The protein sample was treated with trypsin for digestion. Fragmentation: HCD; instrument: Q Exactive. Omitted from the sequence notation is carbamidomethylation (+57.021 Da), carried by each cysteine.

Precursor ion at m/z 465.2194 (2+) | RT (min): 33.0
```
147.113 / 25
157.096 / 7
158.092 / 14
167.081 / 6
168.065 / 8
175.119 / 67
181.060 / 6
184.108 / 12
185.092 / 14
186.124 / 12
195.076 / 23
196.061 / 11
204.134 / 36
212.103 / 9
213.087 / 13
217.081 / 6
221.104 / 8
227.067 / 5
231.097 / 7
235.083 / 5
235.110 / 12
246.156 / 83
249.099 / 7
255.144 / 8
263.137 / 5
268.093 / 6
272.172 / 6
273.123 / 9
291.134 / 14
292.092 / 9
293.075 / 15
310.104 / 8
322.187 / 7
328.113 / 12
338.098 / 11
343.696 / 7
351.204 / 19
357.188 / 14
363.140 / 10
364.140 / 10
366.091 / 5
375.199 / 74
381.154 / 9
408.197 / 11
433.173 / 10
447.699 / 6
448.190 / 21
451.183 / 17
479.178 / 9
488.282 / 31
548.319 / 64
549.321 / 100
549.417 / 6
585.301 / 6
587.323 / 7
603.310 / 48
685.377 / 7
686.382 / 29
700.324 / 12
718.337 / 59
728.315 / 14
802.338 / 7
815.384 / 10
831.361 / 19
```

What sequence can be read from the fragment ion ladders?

The precursor's neutral mass is 928.424 Da, given m/z 465.2194 and charge 2+.

y ions in order from the C-terminus, measured from water plus a proton (19.018):
y1 175.119: +156.101 = R
y2 246.156: +71.037 = A
y3 375.199: +129.043 = E
y4 488.282: +113.083 = L/I
y5 603.310: +115.028 = D
y6 718.337: +115.027 = D
y7 815.384: +97.047 = P
Gap between the last y ion and the whole peptide (MH+): 114.05 = N

With a calculated mass of 928.425 Da, NPDDLEAR is the matched peptide. The masses do not tell L from I, so that choice is not read from the ladders.

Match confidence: 99%
Marked peaks:
mz,ion
246.156,y2
375.199,y3
175.119,y1
718.337,y6
603.310,y5
488.282,y4
195.076,b2-NH3
158.092,y1-NH3
185.092,internal-PD-CO
357.188,y3-H2O
213.087,internal-PD
328.113,internal-PDD
184.108,a2
700.324,y6-H2O
408.197,y7++
815.384,y7
212.103,b2
310.104,b3-NH3
585.301,y5-H2O